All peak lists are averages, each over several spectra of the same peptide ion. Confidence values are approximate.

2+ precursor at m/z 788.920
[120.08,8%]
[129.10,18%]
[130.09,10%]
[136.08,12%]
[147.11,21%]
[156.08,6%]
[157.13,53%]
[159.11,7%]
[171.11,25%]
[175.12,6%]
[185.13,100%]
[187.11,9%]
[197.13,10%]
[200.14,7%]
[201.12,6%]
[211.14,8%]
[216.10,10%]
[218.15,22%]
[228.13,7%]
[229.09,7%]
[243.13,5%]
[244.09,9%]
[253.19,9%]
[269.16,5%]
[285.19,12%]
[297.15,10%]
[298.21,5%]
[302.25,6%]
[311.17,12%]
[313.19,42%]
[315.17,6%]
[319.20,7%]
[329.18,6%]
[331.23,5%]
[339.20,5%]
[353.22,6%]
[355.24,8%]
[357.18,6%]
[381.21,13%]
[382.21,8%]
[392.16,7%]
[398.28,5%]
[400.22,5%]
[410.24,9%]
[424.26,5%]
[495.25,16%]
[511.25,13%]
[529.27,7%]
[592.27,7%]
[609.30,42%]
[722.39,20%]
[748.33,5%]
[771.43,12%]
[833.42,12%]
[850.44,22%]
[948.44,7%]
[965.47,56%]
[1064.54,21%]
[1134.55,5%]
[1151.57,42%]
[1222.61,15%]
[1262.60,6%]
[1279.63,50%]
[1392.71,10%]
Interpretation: IAIGASVDQINNYAK - 99%
Chemical formula: C69H113N19O23
Calculated mass: 1575.8257 Da
Explained intensity: 80%
Organism: Escherichia coli
Peak assignments:
[120.08,8%] "?"
[129.10,18%] "y1-H2O"
[130.09,10%] "y1-NH3"
[136.08,12%] "imm(Y)"
[147.11,21%] "y1"
[156.08,6%] "?"
[157.13,53%] "a2"
[159.11,7%] "int. SV-CO"
[171.11,25%] "int. IG"
[175.12,6%] "?"
[185.13,100%] "b2"
[187.11,9%] "int. SV"
[197.13,10%] "?"
[200.14,7%] "y2-H2O"
[201.12,6%] "y2-NH3"
[211.14,8%] "?"
[216.10,10%] "int. GAS"
[218.15,22%] "y2"
[228.13,7%] "int. IN"
[229.09,7%] "int. NN"
[243.13,5%] "?"
[244.09,9%] "int. DQ"
[253.19,9%] "?"
[269.16,5%] "?"
[285.19,12%] "?"
[297.15,10%] "?"
[298.21,5%] "b3"
[302.25,6%] "?"
[311.17,12%] "?"
[313.19,42%] "int. AIGA"
[315.17,6%] "int. GASV"
[319.20,7%] "?"
[329.18,6%] "int. IGAS"
[331.23,5%] "?"
[339.20,5%] "?"
[353.22,6%] "?"
[355.24,8%] "b4"
[357.18,6%] "int. DQI"
[381.21,13%] "y3"
[382.21,8%] "?"
[392.16,7%] "int. NNY"
[398.28,5%] "?"
[400.22,5%] "?"
[410.24,9%] "?"
[424.26,5%] "?"
[495.25,16%] "y4"
[511.25,13%] "?"
[529.27,7%] "?"
[592.27,7%] "y5-NH3"
[609.30,42%] "y5"
[722.39,20%] "y6"
[748.33,5%] "?"
[771.43,12%] "?"
[833.42,12%] "y7-NH3"
[850.44,22%] "y7"
[948.44,7%] "y8-NH3"
[965.47,56%] "y8"
[1064.54,21%] "y9"
[1134.55,5%] "y10-NH3"
[1151.57,42%] "y10"
[1222.61,15%] "y11"
[1262.60,6%] "y12-NH3"
[1279.63,50%] "y12"
[1392.71,10%] "y13"

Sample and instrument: Species sampled: Escherichia coli. MS/MS fragmentation: HCD.